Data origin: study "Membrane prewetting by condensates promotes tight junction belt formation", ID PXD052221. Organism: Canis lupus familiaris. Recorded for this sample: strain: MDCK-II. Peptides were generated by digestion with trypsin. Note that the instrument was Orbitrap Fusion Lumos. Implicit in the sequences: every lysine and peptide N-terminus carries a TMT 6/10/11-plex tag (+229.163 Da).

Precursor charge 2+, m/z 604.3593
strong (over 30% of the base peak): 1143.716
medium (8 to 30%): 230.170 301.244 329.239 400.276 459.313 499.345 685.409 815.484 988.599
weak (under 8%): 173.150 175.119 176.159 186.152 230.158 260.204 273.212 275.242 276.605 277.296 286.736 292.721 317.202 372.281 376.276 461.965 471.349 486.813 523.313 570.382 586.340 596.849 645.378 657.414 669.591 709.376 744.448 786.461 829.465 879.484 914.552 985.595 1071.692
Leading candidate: VAVADM(ox)K
Match confidence: almost certain, 99%
Could also be: -
Formula: C47[13C]8H96N10[15N]2O15S | Precursor error: -0.6 ppm | Backbone bonds with an ion: 6 of 6 | Measured neutral mass: 1206.704 Da | Order not fixed by the main ion series: none
Ions assigned:
376.276  y1
523.313  y2
709.376  y4
879.484  y6
329.239  b1
400.276  b2
499.345  b3
570.382  b4
685.409  b5
459.313  y2-CH4SO
645.378  y4-CH4SO
744.448  y5-CH4SO
815.484  y6-CH4SO
301.244  a1
372.281  a2
471.349  a3
657.414  a5
230.170  tag ion